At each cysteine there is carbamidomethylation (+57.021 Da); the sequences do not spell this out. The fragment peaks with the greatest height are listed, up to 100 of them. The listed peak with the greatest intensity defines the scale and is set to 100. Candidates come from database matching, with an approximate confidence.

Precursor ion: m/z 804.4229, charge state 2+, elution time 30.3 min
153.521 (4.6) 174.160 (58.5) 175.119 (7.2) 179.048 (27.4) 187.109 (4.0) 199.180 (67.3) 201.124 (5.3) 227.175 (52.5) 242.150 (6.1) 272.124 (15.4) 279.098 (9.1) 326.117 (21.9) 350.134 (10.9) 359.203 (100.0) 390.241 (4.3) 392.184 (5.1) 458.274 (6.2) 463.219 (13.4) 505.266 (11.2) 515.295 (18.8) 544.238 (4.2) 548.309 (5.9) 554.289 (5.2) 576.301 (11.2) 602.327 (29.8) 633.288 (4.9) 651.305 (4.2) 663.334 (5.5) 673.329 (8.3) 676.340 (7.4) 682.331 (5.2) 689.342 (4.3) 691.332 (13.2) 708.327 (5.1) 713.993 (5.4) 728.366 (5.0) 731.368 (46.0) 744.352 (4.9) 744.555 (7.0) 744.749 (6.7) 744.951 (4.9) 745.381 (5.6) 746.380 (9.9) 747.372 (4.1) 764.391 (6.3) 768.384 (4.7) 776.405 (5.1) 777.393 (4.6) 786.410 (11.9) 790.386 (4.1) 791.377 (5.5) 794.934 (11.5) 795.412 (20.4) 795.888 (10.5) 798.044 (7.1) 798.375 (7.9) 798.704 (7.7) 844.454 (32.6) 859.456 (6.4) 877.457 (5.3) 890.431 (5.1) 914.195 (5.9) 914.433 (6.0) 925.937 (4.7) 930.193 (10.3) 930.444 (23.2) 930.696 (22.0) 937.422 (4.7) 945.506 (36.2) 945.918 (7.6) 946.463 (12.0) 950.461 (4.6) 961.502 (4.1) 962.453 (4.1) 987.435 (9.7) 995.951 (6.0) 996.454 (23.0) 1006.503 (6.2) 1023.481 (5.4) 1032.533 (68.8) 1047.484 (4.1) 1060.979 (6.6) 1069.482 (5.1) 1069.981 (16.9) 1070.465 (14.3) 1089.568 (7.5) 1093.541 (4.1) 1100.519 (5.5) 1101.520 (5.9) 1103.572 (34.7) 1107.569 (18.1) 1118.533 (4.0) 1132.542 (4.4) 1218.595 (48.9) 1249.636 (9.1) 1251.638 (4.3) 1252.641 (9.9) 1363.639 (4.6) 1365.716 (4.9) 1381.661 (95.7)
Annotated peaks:
* 175.119 = y1
* 199.180 = a2
* 227.175 = b2
* 359.203 = y3
* 390.241 = b3
* 458.274 = y4
* 515.295 = y5
* 602.327 = y6
* 682.331 = y13-H2O^2
* 691.332 = y13^2
* 795.412 = precursor-H2O^2
* 1006.503 = b9
* 1093.541 = b10
* 1132.542 = b11-H2O
* 1218.595 = y12
* 1249.636 = b12
* 1363.639 = y13-H2O
* 1381.661 = y13
Peptide call: LIYSTSNLNSGVPSR, very strong
Modified residues: none | Formula: C69H114N20O24 | Explained intensity: 36% | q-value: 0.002 | Observed mass: 1606.831 Da | Termini: one end was not made by the enzyme | Residues whose order the peaks leave open: S4-N9, P13-S14

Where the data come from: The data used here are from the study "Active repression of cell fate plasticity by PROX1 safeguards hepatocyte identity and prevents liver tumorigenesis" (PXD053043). Organism of origin: Mus musculus. Recorded for this sample: strain: C57BL/6N; extract: nuclear lysate immunoprecipitation. Digestion protease: trypsin. The instrument in this experiment was Orbitrap Exploris 480; ions were fragmented by HCD.